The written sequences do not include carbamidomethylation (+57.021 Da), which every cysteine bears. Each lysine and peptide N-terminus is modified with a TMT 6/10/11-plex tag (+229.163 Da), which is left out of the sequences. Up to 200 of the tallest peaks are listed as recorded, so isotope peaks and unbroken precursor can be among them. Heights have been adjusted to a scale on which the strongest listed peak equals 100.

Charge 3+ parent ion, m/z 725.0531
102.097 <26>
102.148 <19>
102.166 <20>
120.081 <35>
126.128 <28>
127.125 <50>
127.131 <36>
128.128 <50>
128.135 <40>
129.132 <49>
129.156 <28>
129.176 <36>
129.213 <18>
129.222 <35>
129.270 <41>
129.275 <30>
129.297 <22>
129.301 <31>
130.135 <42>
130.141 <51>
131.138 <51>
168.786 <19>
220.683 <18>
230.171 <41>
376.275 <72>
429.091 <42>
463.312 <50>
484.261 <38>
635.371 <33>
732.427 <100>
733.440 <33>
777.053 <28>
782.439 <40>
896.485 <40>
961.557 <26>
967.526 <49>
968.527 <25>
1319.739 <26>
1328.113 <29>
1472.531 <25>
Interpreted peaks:
- y1 +K, 376.28
- y4 +PCV, 732.43
- b3 +EYL, 635.37
- b4 +F, 782.44
- b5 +N, 896.49
- b6 +A, 967.53
- imm. F, 120.08
- reporter, 126.13
- reporter, 127.13
- reporter, 127.13
- reporter, 128.13
- reporter, 128.14
- reporter, 129.13
- reporter, 130.14
- reporter, 130.14
- reporter, 131.14
- b6 isotope, 968.53
Best candidate: EYLFNAIETMPCVK (prob. 90%)
Chemical formula: C93[13C]8H159N19[15N]2O27S2
Theoretical neutral mass: 2172.1365 Da
Precursor error: +0.5 ppm
Share of listed intensity explained: 54%
Cleavages seen: 6 of 13
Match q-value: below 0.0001
Order not shown by the fragments: E1-L3, I7-M10, P11-V13

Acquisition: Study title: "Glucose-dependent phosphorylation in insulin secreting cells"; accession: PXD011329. The sample originates from Rattus norvegicus. The sample: strain: INS-1E; material: cell lysate; medium: Krebs-Ringer bicarbonate HEPES buffer; multiplexed conditions: high glucose 16.7 mM and low glucose 2.5 mM at 5, 30 and 60 min. Proteolytic enzyme: trypsin. These spectra were measured on LTQ Orbitrap Elite.